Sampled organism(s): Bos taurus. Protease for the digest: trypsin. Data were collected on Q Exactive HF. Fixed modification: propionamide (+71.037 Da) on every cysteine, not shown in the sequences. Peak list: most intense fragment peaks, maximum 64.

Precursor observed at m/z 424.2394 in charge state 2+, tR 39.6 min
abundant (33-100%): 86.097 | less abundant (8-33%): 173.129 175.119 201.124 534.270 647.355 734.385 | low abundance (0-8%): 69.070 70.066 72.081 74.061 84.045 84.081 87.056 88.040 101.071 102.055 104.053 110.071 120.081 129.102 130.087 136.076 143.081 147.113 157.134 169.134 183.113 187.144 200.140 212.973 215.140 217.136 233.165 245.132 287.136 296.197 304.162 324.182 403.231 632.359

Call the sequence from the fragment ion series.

Precursor m/z 424.2394 at 2+ works out to 846.464 Da neutral mass.

For the y series, read from the C-terminus and start from water plus a proton (19.018):
y1 175.119: +156.101 = R
y2 304.162: +129.043 = E
y3 403.231: +99.069 = V
y4 534.270: +131.039 = M
y5 647.355: +113.085 = L/I
y6 734.385: +87.030 = S
The gap from the last y ion to the whole peptide (MH+) is 113.09, which corresponds to L/I

The peptide comes out as ISIMVER, calculated mass 846.463 Da. Telling L from I takes more than these masses.

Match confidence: 0.99
Peak labels: imm. V at 72.08 | imm. E-H2O at 84.05 | imm. L/I at 86.10 | imm. E at 102.06 | imm. M at 104.05 | a2 at 173.13 | y1 at 175.12 | b2-H2O at 183.11 | b2 at 201.12 | internal IM-CO at 217.14 | internal IM at 245.13 | y2-NH3 at 287.14 | b3-H2O at 296.20 | y2 at 304.16 | y5²⁺ at 324.18 | y3 at 403.23 | y4 at 534.27 | y5 at 647.36 | y6 at 734.39